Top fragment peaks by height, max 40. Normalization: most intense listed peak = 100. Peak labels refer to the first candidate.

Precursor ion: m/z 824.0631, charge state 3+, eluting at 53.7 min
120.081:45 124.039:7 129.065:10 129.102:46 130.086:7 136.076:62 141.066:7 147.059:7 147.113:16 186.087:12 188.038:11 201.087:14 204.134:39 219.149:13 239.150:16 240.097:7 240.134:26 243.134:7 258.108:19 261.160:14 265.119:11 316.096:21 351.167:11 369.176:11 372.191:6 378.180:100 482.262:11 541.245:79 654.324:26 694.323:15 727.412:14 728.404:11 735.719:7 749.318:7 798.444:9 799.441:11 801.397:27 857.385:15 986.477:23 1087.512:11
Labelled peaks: 147.11 -> y1+ +K, 204.13 -> y2+ +G, 378.18 -> y3+ +C[Propionamide], 541.25 -> y4+ +Y, 654.32 -> y5+ +L, 801.40 -> y6+ +F, 986.48 -> y8+ +GQ, 129.10 -> y1-H2O+, 130.09 -> y1-NH3+, 239.15 -> b2-H2O+, 240.13 -> b2-NH3+, 120.08 -> b2-H2O++, 369.18 -> b3-NH3+, 482.26 -> b4-NH3+, 727.41 -> b6-H2O+, 728.40 -> b6-NH3+, 798.44 -> b7-H2O+, 799.44 -> b7-NH3+, 186.09 -> internal-GQ, 201.09 -> internal-AE, 240.10 -> internal-AEG-H2O, 243.13 -> internal-EL, 258.11 -> internal-AEG, 261.16 -> internal-LF, 265.12 -> internal-YT, 136.08 -> imm. Y
Interpretation: QKELFVAAEGM[Oxidation]YTGQFLYC[Propionamide]GK
Probability: 0.40
Alternatives: something else (0.60)
Neutral mass: 2469.167 Da

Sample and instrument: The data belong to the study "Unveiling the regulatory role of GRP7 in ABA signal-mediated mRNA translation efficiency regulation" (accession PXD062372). The material is from Arabidopsis thaliana. Sample conditions: material: seedlings, 3 days old; strain: Col-0; genotype: pACTIN2::FLAG-eL18y transgenic; extract: anti-FLAG immunoprecipitate; method: in-gel digest, nanoLC-MS/MS Q Exactive. Digestion of the proteins employed trypsin. Fragmented using HCD.